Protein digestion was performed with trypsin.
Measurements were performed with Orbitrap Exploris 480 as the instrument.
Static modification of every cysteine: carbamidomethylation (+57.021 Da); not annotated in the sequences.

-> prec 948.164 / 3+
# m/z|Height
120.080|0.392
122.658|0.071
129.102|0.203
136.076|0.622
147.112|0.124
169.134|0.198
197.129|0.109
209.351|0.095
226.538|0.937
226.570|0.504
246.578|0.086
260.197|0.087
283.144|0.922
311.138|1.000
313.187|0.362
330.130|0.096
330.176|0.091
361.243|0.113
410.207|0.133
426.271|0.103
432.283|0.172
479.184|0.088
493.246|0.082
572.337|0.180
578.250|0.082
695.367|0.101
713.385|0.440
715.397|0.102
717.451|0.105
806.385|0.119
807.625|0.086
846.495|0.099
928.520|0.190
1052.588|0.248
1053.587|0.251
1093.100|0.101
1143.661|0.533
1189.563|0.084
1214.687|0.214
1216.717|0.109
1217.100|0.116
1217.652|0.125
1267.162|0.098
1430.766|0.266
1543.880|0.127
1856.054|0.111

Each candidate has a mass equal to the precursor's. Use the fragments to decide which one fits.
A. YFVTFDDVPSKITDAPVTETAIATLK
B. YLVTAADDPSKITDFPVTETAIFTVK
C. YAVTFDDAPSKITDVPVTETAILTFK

YFVTFDDVPSKITDAPVTETAIATLK, candidate A.

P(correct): 99%
Peak identities: 120.080 (immonium F) | 129.102 (y1-H2O) | 136.076 (immonium Y) | 147.112 (y1) | 169.134 (int. VP-CO) | 197.129 (int. VP) | 260.197 (y2) | 283.144 (a2) | 311.138 (b2) | 313.187 (int. PSK) | 330.130 (int. DDV) | 361.243 (y3) | 410.207 (b3) | 426.271 (int. PSKI) | 432.283 (y4) | 493.246 (b4-H2O) | 572.337 (y11²⁺) | 717.451 (y7) | 806.385 (b14-NH3²⁺) | 846.495 (y8) | 928.520 (y18²⁺) | 1093.100 (y21²⁺) | 1143.661 (y11) | 1214.687 (y12) | 1430.766 (y14) | 1543.880 (y15) | 1856.054 (y18)